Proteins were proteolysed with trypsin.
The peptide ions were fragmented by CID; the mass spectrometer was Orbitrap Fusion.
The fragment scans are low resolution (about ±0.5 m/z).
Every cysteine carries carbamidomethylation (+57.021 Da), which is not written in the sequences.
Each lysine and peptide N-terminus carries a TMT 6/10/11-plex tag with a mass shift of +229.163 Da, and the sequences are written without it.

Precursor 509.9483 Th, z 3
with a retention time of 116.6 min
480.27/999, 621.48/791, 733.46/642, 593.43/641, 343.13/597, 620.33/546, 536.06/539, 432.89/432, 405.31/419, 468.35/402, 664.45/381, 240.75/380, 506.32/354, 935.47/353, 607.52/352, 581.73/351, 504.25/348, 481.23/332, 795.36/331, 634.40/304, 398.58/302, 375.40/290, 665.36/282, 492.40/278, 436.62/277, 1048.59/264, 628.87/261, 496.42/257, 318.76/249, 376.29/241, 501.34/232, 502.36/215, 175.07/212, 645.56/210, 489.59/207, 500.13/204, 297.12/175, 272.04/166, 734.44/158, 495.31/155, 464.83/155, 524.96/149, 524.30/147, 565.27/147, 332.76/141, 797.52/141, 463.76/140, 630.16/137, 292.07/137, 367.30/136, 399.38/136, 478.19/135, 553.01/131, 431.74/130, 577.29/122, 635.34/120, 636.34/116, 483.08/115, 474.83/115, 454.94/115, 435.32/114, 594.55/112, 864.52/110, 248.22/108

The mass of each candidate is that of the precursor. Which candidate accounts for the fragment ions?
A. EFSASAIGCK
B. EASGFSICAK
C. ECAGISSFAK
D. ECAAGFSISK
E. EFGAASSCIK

Option A, EFSASAIGCK. Matches (b and y ions) = 10 for A, 4 for B, 2 for C, 3 for D and 5 for E.

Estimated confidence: very likely
Fragment ions: 367.30 = b5-H2O^2 | 432.89 = y6^2 | 468.35 = y7^2 or b7^2 | 504.25 = p-H2O^3 | 506.32 = b2 | 536.06 = y2 | 565.27 = a3 | 593.43 = y3 or b3 | 664.45 = b4 | 864.52 = y6 | 935.47 = y7 or b7